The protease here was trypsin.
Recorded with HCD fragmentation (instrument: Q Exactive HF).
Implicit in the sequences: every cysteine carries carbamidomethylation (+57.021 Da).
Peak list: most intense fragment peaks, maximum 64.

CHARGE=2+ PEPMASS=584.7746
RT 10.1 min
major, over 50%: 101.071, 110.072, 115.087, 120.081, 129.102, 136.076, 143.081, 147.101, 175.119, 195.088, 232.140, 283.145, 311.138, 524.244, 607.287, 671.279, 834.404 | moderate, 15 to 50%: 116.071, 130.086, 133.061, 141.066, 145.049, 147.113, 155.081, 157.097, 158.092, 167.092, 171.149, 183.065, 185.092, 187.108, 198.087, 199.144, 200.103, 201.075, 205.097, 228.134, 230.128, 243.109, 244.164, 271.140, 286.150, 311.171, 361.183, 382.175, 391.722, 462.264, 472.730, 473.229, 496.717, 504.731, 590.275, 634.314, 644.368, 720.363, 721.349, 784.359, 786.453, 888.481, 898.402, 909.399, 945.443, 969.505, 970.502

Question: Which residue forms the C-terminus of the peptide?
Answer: R = arginine.

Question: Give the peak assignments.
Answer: y1 +R (175.119), y2 +G (232.140), y3 +E (361.183), y4 +Y (524.244), y5 +M[Oxidation] (671.279), y6 +I (784.359), y7 +N (898.402), b2 +AA (143.081), b3 +Q (271.140), y1-NH3 (158.092), y6-CH4SO (720.363), y7-CH4SO (834.404), y8-H2O++ (504.731), a2 (115.087), immonium Q (101.071), immonium Y (136.076)

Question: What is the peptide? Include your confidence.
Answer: AAQNIM[Oxidation]YEGR
Confidence: confident, 99%
Could also be: none found